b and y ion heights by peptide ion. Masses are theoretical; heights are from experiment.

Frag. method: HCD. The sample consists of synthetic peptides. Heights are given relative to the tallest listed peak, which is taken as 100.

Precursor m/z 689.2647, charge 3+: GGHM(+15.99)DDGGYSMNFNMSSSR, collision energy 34
175.119 71 y1
252.109 19 b3
262.151 12 y2
349.183 16 y3
399.145 8 b4
436.215 68 y4
497.172 11 b10^2
514.171 12 b5
567.255 63 y5
629.198 13 b6
681.298 100 y6
743.241 36 b8
828.367 73 y7
906.305 19 b9
942.410 82 y8
993.337 25 b10
1073.450 24 y9
1124.377 6 b11
1160.482 13 y10
1238.420 6 b12

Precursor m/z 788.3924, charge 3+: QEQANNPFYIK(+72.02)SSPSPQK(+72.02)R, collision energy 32
175.119 88 y1
300.677 10 y4^2
344.193 6 y5^2
386.167 16 b3
392.719 15 y6^2
457.204 2 b4
479.751 3 y8^2
503.294 5 y3
571.247 6 b5
579.809 9 y9^2
600.346 34 y4
636.351 11 y10^2
685.290 27 b6
782.343 7 b7
784.431 100 y6
871.463 44 y7
882.415 2 b15^2
929.411 5 b8
958.495 63 y8
989.505 10 y16^2
1092.474 7 b9
1095.029 6 b18^2
1158.611 36 y9
1205.559 5 b10
1271.695 10 y10
1434.759 5 y11

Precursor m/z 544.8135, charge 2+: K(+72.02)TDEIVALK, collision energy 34
147.113 61 y1
260.197 31 y2
302.171 23 b2
330.166 7 b5^2
331.234 44 y3
417.198 10 b3
430.302 26 y4
543.386 12 y5
546.241 18 b4
659.325 100 b5
672.429 18 y6
787.456 72 y7
829.430 4 b7
888.504 65 y8

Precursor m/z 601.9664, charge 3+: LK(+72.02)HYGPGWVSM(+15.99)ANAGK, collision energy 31
147.113 15 y1
195.111 1 y4^2
204.134 11 y2
275.171 9 y3
304.147 4 y6^2
314.207 11 b2
336.179 5 b5^2
347.663 10 y7^2
384.706 2 b6^2
389.214 10 y4
397.197 3 y8^2
413.216 4 b7^2
451.266 19 b3
460.251 25 y5
490.237 5 y9^2
506.256 23 b8^2
555.790 5 b9^2
567.274 1 y11^2
599.306 2 b10^2
607.287 18 y6
614.330 6 b4
671.351 20 b5
672.824 1 b11^2
677.316 5 y13^2
694.319 100 y7
745.846 3 y14^2
765.364 1 b13^2
768.404 1 b6
793.387 29 y8
800.882 1 b14^2
825.425 26 b7
979.467 2 y9
1011.505 27 b8
1036.488 3 y10
1110.573 4 b9
1133.541 1 y11
1190.562 1 y12
1353.626 1 y13
1529.721 1 b13

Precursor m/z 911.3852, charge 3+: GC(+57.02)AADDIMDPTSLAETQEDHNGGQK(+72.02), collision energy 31
110.071 5 y1^2
219.134 5 y1
289.096 2 b3
360.134 2 b4
414.186 5 y7^2
475.161 6 b5
590.188 1 b6
593.260 4 y10^2
657.781 6 y11^2
693.300 8 y12^2
749.842 2 y13^2
793.358 22 y14^2
827.364 2 y7
834.312 2 b8
892.408 100 y16^2
949.922 23 y17^2
956.407 1 y8
1015.442 21 y18^2
1071.984 18 y19^2
1084.465 7 y9
1129.498 4 y20^2
1185.513 8 y10
1187.011 3 y21^2
1222.530 5 y22^2
1258.048 10 y23^2
1314.556 12 y11
1385.593 23 y12
1498.677 1 y13
1585.709 10 y14
1686.757 5 y15
1783.809 3 y16

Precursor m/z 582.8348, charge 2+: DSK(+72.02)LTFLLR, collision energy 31
175.119 24 y1
203.066 5 b2
288.203 12 y2
401.287 7 y3
403.182 45 b3
481.805 1 y7^2
516.266 1 b4
525.321 2 y8^2
548.355 24 y4
617.314 1 b5
649.403 100 y5
762.487 79 y6
962.603 6 y7

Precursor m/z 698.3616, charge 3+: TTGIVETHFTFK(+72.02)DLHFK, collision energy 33
147.113 50 y1
203.103 64 b2
260.124 25 b3
294.181 33 y2
373.208 8 b4
431.240 38 y3
472.277 9 b5
544.324 41 y4
659.351 18 y5
696.359 23 y10^2
746.883 36 y11^2
811.404 28 y12^2
860.938 83 y13^2
917.480 19 y14^2
945.991 100 y15^2
996.515 13 y16^2
1006.536 28 y7
1107.583 70 y8
1254.652 63 y9
1391.711 31 y10
1492.758 14 y11
1621.801 6 y12

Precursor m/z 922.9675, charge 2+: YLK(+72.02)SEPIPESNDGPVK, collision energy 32
147.113 15 y1
277.155 5 b2
343.234 3 y3
400.255 29 y4
471.730 4 y9^2
477.271 49 b3
515.282 4 y5
564.303 10 b4
641.320 3 y12^2
693.345 11 b5
716.357 14 y7
790.398 2 b6
800.380 2 b14^2
841.436 3 y15^2
845.400 13 y8
903.482 1 b7
942.453 100 y9
1129.578 1 b9
1152.589 84 y11
1368.664 22 y13
1568.780 4 y14
1698.822 1 b15

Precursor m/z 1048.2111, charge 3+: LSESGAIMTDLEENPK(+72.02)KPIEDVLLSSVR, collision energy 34
175.119 48 y1
201.123 16 b2
448.251 14 y4
545.257 8 b6
561.336 9 y5
826.983 12 y14^2
888.515 9 y8
1017.557 9 y9
1069.589 13 y18^2
1177.626 15 y20^2
1227.694 100 y11
1243.146 10 y21^2
1355.789 18 y12
1652.958 22 y14

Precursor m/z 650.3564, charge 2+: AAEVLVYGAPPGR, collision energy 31
143.081 34 b2
175.119 82 y1
232.140 1 y2
272.124 70 b3
359.188 8 y7^2
371.193 38 b4
426.246 86 y4
465.264 3 y9^2
484.277 30 b5
497.283 9 y5
554.305 63 y6
583.345 12 b6
717.368 100 y7
746.408 1 b7
803.430 4 b8
816.436 55 y8
874.467 11 b9
929.520 44 y9
1028.589 4 y10